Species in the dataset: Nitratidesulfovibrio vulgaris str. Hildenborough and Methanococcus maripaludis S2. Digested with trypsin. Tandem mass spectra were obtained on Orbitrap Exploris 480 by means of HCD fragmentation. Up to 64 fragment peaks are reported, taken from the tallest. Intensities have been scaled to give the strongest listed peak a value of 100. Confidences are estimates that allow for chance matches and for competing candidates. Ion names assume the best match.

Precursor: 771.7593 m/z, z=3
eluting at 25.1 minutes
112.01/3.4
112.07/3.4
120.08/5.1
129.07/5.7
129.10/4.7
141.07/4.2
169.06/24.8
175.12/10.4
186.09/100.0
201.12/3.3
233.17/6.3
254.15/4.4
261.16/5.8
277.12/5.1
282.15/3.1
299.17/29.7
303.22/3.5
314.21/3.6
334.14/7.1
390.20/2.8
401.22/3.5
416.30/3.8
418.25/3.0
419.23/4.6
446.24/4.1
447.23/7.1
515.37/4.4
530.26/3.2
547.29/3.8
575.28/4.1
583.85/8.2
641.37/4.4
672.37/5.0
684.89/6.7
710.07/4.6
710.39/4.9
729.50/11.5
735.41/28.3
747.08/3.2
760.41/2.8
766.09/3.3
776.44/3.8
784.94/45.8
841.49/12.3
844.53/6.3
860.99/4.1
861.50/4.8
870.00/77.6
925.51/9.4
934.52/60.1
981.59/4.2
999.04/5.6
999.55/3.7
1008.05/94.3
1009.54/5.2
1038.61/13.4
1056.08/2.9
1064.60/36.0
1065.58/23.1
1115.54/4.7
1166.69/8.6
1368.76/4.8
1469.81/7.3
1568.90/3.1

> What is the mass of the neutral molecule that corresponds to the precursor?
Using (m/z − 1.00728) × 3, the mass is 2312.256 Da.

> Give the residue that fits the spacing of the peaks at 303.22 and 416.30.
The observed gap, 113.08, agrees with the residue mass of leucine or isoleucine (L/I), 113.08.

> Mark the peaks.
175.12 y1 +R, 303.22 y2 +K, 416.30 y3 +I, 515.37 y4 +V, 729.50 y6 +TI, 844.53 y7 +D, 981.59 y8 +H, 1038.61 y9 +G, 1166.69 y10 +K, 583.85 y10 2+, 641.37 y11 2+ +D, 1368.76 y12 +S, 684.89 y12 2+, 1469.81 y13 +T, 735.41 y13 2+, 784.94 y14 2+ +V, 841.49 y15 2+ +I, 870.00 y16 2+ +G, 934.52 y17 2+ +E, 1008.05 y18 2+ +F, 672.37 y18 3+, 1064.60 y19 2+ +I, 710.07 y19 3+, 186.09 b2 +GQ, 299.17 b3 +I, 446.24 b4 +F, 575.28 b5 +E, 776.44 y14-NH3 2+, 860.99 y16-H2O 2+, 925.51 y17-H2O 2+, 999.04 y18-H2O 2+, 1056.08 y19-NH3 2+, 169.06 b2-NH3, 282.15 b3-NH3, 418.25 a4, 547.29 a5, 766.09 prec-NH3 3+, 201.12 int VT, 233.17 int IF-CO, 261.16 int IF, 277.12 int FE, 314.21 int IVT, 334.14 int FEG, 390.20 int IFE, 447.23 int IFEG, 120.08 Imm-F, 861.50 y16-H2O 2+ M+1

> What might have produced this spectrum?
GQIFEGIVTSDKGHDTIVIKR
Probability correct: 99%
Alternative assignments: nothing close